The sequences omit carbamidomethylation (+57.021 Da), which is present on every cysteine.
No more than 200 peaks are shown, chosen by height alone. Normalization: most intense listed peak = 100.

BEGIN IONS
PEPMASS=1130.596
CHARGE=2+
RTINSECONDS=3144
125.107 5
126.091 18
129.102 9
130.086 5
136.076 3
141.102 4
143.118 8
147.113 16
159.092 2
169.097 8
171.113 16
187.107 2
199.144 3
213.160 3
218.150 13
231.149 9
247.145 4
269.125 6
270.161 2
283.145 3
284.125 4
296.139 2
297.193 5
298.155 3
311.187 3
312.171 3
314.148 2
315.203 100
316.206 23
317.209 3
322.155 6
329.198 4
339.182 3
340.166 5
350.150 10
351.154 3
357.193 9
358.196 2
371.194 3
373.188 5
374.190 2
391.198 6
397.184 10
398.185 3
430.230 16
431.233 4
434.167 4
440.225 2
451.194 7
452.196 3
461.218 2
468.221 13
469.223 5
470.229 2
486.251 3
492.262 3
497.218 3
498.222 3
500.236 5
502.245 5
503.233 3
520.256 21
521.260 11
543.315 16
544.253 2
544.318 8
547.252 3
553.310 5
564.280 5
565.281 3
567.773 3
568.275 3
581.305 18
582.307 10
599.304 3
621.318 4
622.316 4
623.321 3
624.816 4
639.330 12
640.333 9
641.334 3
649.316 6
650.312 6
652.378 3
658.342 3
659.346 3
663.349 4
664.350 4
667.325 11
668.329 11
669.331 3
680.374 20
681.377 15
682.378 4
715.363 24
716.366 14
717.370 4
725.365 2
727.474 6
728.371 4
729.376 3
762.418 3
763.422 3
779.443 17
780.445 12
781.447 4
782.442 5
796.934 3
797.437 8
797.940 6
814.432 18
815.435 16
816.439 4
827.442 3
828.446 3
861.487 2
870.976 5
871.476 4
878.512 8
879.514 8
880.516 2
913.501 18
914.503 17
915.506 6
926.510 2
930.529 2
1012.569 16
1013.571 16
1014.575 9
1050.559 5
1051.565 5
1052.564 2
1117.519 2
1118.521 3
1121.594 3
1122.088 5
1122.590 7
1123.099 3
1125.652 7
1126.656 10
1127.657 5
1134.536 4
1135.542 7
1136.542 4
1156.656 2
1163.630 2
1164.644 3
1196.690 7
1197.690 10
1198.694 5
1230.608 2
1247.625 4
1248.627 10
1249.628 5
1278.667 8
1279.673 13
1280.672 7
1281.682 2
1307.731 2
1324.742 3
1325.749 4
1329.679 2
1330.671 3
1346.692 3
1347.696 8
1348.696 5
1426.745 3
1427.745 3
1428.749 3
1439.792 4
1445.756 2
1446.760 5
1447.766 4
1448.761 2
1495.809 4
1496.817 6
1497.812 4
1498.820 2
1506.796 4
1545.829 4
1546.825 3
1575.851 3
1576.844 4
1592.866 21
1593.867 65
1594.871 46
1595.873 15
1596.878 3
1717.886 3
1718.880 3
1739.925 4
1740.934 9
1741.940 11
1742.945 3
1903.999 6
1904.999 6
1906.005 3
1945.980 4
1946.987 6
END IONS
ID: (+43.01)-KWYFPGNQAIVVVGDIDPAK
Certainty: doubtful
Runners-up: K(+43.01)WYFPGNQAIVVVGDIDPAK (doubtful)
Localization is not certain.
Measured neutral mass: 2259.177 Da
Matched peaks for the leading candidate:
y1	147.113
y2	218.150
y3	315.203
y4	430.230
y5	543.315
y6	658.342
y7	715.363
y8	814.432
y9	913.501
y10	1012.569
y11	1125.652
y12	1196.690
y13	1324.742
y15	1495.809
y16	1592.866
y16 2+	796.934
y17	1739.925
b9	1135.542
b10	1248.627
b10 2+	624.816
b11	1347.696
b12	1446.760
b13	1545.829
b15	1717.886
b17	1945.980
y1-H2O	129.102
y1-NH3	130.086
y3-H2O	297.193
y13-NH3	1307.731
y16-NH3	1575.851
b9-H2O	1117.519
b10-H2O	1230.608
b11-H2O	1329.679
b11-NH3	1330.671
parent-H2O 2+	1121.594
parent-NH3 2+	1122.088
int. PGN	269.125
int. DPA	284.125
int. NQA	314.148
int. VVGD	371.194
int. PGNQ	397.184
int. PGNQA	468.221
int. WYF	497.218
int. PGNQAI	581.305
imm Y	136.076
imm W	159.092
y3 iso1	316.206
y3 iso2	317.209
int. PGNQ iso1	398.185
y4 iso1	431.233
int. PGNQA iso1	469.223
int. PGNQA iso2	470.229
y5 iso1	544.318
int. PGNQAI iso1	582.307
y6 iso1	659.346
y7 iso1	716.366
y7 iso2	717.370
y8 iso1	815.435
y8 iso2	816.439
y9 iso1	914.503
y9 iso2	915.506
y10 iso1	1013.571
y10 iso2	1014.575
b9-H2O iso1	1118.521
parent-NH3 2+ iso1	1122.590
parent-NH3 2+ iso2	1123.099
b9 iso1	1136.542
y12 iso1	1197.690
y12 iso2	1198.694
b10 iso1	1249.628
y13 iso1	1325.749
b11 iso1	1348.696
b12 iso1	1447.766
b12 iso2	1448.761
y15 iso1	1496.817
y15 iso2	1497.812
y15 iso3	1498.820
b13 iso1	1546.825
y16-NH3 iso1	1576.844
b15 iso1	1718.880
b17 iso1	1946.987

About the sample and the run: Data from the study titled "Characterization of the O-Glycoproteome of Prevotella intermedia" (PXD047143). The sample material stems from Prevotella intermedia ATCC 25611 = DSM 20706. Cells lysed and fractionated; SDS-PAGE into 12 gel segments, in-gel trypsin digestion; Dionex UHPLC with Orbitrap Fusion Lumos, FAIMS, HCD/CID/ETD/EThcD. Conditions of this sample: strain: ATCC 25611. Digest: trypsin. The instrument was Orbitrap Fusion Lumos.